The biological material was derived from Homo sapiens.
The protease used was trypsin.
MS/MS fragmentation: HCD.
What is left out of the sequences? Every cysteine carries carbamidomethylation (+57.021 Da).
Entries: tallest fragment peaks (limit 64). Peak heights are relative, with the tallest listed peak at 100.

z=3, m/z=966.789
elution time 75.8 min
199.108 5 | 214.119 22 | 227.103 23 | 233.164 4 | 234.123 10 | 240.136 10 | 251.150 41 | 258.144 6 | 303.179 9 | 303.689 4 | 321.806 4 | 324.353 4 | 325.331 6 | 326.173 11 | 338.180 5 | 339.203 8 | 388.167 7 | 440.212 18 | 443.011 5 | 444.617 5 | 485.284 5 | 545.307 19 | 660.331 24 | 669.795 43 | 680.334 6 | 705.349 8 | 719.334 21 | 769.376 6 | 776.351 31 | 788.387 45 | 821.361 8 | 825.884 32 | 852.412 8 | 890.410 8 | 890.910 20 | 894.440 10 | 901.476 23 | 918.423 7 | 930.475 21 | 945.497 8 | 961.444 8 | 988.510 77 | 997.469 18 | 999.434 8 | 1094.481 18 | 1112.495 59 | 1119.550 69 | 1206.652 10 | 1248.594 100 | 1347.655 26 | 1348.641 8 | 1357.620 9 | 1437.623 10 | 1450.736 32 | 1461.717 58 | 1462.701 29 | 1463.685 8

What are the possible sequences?
LHSSKGEEEDPEVNVEMSLQDEIQR
Probability correct: 99%

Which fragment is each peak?
| m/z | ion |
|---|---|
| 303.18 | y2 |
| 545.31 | y4 |
| 660.33 | y5 |
| 788.39 | y6 |
| 901.48 | y7 |
| 988.51 | y8 |
| 1119.55 | y9 |
| 1248.59 | y10 |
| 1347.66 | y11 |
| 1461.72 | y12 |
| 251.15 | b2 |
| 338.18 | b3 |
| 997.47 | b9 |
| 1112.50 | b10 |
| 669.80 | b12(2+) |
| 719.33 | b13(2+) |
| 776.35 | b14(2+) |
| 825.88 | b15(2+) |
| 890.41 | b16(2+) |
| 999.43 | b18(2+) |
| 1094.48 | b10-H2O |
| 199.11 | internal-PE-CO |
| 214.12 | internal-VN |
| 227.10 | internal-PE |
| 326.17 | internal-PEV |
| 440.21 | internal-PEVN |

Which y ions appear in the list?
y2, y4, y5, y6, y7, y8, y9, y10, y11 and y12.

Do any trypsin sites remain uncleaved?
No cut occurred after K5, so the count is 1.

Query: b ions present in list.
b2, b3, b9, b10, b12, b13, b14, b15, b16 and b18.